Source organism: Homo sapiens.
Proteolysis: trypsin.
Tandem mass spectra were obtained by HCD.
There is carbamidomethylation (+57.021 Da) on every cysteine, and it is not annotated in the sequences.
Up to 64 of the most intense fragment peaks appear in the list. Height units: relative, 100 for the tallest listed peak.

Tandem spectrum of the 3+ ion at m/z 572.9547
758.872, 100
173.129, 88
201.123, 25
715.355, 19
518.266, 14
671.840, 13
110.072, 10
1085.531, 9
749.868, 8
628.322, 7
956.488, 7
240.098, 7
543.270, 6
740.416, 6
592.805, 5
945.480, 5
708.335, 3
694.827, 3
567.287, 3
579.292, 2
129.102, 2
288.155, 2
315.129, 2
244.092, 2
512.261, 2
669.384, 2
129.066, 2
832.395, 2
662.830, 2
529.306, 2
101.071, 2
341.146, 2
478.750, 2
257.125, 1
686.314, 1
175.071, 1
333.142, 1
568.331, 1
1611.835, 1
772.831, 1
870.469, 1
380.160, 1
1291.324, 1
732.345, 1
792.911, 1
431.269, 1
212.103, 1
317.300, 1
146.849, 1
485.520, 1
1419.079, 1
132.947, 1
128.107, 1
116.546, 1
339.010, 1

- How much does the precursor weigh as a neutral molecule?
  1715.842 Da, the result of (m/z minus 1.00728) times 3.

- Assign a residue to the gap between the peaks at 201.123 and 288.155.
  Spacing 87.032 -> serine (S), residue mass 87.032.

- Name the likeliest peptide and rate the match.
  * SLSSSAVESEATHQRK	99%

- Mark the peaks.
  imm. Q (101.071); imm. H (110.072); y1-H2O (129.102); a2 (173.129); internal SS (175.071); b2 (201.123); b3 (288.155); internal SSSA (333.142); y3 (431.269); y8++ (478.750); y9++ (543.270); y4 (568.331); y10++ (592.805); y11++ (628.322); y12-H2O++ (662.830); y5 (669.384); y12++ (671.840); y13++ (715.355); y6 (740.416); y14-H2O++ (749.868); y14++ (758.872); y8 (956.488); y9 (1085.531)

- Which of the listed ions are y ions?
  y3, y4, y5, y6, y8, y9, y10, y11, y12, y13 and y14.

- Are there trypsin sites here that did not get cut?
  Yes, 1; the enzyme did not cut after R15.